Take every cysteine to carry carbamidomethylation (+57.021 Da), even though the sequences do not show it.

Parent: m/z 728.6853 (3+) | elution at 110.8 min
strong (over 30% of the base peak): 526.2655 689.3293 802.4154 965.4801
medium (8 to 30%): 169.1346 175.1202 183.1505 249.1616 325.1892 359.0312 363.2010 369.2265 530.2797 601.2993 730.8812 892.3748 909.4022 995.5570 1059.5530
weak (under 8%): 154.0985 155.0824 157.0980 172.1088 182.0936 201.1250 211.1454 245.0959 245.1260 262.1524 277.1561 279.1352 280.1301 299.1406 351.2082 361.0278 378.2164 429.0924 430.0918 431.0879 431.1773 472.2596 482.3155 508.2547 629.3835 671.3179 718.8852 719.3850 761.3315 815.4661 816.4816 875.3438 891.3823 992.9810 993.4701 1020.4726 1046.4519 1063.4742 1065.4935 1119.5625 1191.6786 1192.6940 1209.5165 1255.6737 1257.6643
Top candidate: GVPLNFECMK(+43.01)YLYYTSR (90%)
Modifications: carbamylation on K10
Molecular formula: C99H146N24O28S2
Precursor error: +7.4 ppm
Intensity explained: 57%
Bonds covered: 9 of 16
Residues the ladder does not order: G1-V2, P3-L4, N5-K10
Explained peaks: 689.3293 y5, 526.2655 y4, 802.4154 y6, 965.4801 y7, 909.4022 y13++, 363.2010 y3, 325.1892 int PLN, 175.1202 y1, 601.2993 int PLNFE, 183.1505 int PL-CO, 249.1616 int YL-CO, 761.3315 int PLNFEC, 262.1524 y2, 211.1454 int PL, 277.1561 int YL, 472.2596 int PLNF, 671.3179 y5-H2O, 508.2547 y4-H2O, 1119.5625 y8-NH3, 157.0980 b2, 245.1260 y2-NH3

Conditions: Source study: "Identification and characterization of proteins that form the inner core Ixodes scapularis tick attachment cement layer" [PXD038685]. Organisms in this study: Ixodes scapularis and Oryctolagus cuniculus. The study identifies proteins forming the inner core layer of Ixodes scapularis attachment cement, aiming to find targets whose disruption would prevent tick feeding. Cement was isolated by laser-capture microdissection from cryosections of rabbit skin biopsies at sites where adult female ticks had been attached for 6 h or 24 h, and proteins were identified by LC-MS/MS, with unfed tick mouthparts used for comparison. Experimental condition: extract: urea protein extract, trypsin digest. Protein digestion was performed with trypsin. The instrument was Q Exactive HF.